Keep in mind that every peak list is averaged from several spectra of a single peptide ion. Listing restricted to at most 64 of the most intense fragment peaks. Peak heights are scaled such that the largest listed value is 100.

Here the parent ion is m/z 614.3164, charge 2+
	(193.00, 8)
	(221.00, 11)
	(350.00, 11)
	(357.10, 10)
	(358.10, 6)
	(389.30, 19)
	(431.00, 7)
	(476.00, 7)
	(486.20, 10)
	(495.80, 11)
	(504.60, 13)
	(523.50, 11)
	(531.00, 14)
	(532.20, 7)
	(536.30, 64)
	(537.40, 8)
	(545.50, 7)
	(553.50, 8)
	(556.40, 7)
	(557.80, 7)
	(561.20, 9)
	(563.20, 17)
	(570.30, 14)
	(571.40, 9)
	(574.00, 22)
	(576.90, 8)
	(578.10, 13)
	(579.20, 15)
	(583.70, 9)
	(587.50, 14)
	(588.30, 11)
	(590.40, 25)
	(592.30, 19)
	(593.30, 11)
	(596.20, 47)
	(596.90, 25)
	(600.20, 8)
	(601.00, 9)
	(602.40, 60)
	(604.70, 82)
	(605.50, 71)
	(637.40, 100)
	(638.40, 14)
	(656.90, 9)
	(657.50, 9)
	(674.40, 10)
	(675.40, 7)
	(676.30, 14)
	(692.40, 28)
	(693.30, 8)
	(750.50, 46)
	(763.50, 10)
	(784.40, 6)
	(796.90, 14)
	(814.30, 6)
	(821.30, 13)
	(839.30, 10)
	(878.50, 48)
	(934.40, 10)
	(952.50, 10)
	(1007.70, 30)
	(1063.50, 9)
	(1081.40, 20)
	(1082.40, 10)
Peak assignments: 389.30 [y3], 536.30 [y4], 637.40 [y5], 750.50 [y6], 878.50 [y7], 1007.70 [y8], 504.60 [y8^2+], 221.00 [b2], 692.40 [b6], 839.30 [b7], 952.50 [b8], 431.00 [y7-H2O^2+], 674.40 [b6-H2O], 1063.50 [b9-H2O], 537.40 [y4 isotope], 638.40 [y5 isotope], 693.30 [b6 isotope]
Possible peptides:
1. GYEQLTFLEK	confident, 99%
Mods: none
Chemical formula: C57H86N12O18
Explained intensity: 37%
Species: Schizosaccharomyces pombe

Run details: The sample comes from Schizosaccharomyces pombe. Fragmentation type: CID. MS2 resolution: low (0.5 m/z tolerance).